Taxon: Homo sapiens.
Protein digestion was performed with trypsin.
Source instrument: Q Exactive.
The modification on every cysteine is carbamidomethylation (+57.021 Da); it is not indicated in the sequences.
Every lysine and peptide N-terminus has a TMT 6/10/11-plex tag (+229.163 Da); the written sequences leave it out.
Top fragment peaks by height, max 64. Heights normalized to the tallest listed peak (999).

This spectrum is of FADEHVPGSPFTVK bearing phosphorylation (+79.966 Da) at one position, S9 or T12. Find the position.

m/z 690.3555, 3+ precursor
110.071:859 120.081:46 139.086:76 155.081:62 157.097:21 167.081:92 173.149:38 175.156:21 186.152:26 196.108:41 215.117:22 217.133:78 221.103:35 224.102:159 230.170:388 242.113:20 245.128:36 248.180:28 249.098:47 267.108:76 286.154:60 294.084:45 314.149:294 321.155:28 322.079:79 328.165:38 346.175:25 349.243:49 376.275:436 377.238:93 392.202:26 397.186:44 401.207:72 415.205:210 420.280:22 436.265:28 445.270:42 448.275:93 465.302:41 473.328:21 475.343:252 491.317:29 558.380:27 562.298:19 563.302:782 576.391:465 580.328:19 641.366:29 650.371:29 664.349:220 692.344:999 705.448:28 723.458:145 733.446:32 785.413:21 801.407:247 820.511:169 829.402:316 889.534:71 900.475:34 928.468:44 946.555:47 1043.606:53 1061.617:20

What is seen for y3 at 576.391, y4 at 723.458 and y5 at 820.511 fits S9 and does not fit T12. Result: site S9, FADEHVPGS(+79.97)PFTVK.

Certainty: 99%
Ion assignments: 692.34 b4, 110.07 imm H, 563.30 b3, 576.39 y3, 376.28 y1, 230.17 intact tag, 829.40 b5, 475.34 y2, 801.41 a5, 664.35 a4, 415.21 b5++, 820.51 y5, 723.46 y4, 377.24 b1, 448.28 b2, 322.08 internal PGS(+79.97), 217.13 internal PF-CO, 267.11 internal EH, 889.53 y6-H3PO4, 155.08 internal PG, 1043.61 y8-H3PO4, 349.24 a1, 249.10 internal EH-H2O, 946.56 y7-H3PO4, 120.08 imm F, 928.47 b6, 445.27 y6-H3PO4++, 328.17 internal PFT-H2O, 245.13 internal PF, 900.48 a6, 705.45 y4-H2O, 558.38 y3-H2O, 346.18 internal PFT, 420.28 a2